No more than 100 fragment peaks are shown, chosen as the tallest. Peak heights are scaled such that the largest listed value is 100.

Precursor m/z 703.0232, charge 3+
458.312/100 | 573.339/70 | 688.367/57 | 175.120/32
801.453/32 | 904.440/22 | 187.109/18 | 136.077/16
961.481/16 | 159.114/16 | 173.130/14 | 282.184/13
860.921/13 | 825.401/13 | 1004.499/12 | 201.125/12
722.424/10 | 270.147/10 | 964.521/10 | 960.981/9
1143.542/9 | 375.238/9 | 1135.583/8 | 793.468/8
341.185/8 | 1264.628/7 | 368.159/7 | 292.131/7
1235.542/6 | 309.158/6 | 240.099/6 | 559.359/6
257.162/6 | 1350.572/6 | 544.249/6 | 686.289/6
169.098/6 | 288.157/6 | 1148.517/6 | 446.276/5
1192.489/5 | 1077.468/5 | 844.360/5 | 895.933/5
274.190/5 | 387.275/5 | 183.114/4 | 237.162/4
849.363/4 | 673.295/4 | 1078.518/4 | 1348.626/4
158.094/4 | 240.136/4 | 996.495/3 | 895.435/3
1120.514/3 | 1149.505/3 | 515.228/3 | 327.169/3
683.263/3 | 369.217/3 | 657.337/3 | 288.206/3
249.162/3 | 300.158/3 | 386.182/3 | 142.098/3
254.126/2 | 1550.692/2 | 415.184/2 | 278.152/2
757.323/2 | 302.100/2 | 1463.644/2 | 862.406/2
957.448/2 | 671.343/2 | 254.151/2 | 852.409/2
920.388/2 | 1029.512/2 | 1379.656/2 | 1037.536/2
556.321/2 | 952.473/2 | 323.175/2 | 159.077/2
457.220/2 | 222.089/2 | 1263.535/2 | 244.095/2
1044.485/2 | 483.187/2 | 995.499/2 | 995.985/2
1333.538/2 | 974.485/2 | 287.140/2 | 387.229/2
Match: VSLSAGGRDEGNYLDDALVR [99%]
Formula: C88H143N27O33
Share of listed intensity explained: 74%
From protein: Annexin A4 (ANXA4, P09525)
Location: 153-172
Species: Homo sapiens
Observed mass: 2106.048 Da
Order taken from the database: G6-R8
Peak labels:
mz,ion
175.12,y1
274.19,y2
387.28,y3
458.31,y4
573.34,y5
688.37,y6
801.45,y7
964.52,y8
1135.58,y10
1264.63,y11
1379.66,y12
825.40,y15++
860.92,y16++
904.44,y17++
960.98,y18++
1004.50,y19++
187.11,b2
387.23,b4
1029.51,b11
1143.54,b12
158.09,y1-NH3
257.16,y2-NH3
671.34,y6-NH3
852.41,y16-NH3++
895.44,y17-H2O++
895.93,y17-NH3++
952.47,y18-NH3++
995.50,y19-H2O++
995.99,y19-NH3++
169.10,b2-H2O
282.18,b3-H2O
369.22,b4-H2O
159.11,a2
159.08,internal SA
173.13,internal SL-CO
183.11,internal SL-H2O
201.13,internal SL
270.15,internal SLS-H2O
288.16,internal SLS
300.16,internal DAL
302.10,internal DEG
386.18,internal GGRD
415.18,internal LDDA
136.08,Y immonium
961.48,y18++ iso1
996.50,y19-NH3++ iso1

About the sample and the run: The sample derives from Homo sapiens. Ions fragmented via HCD.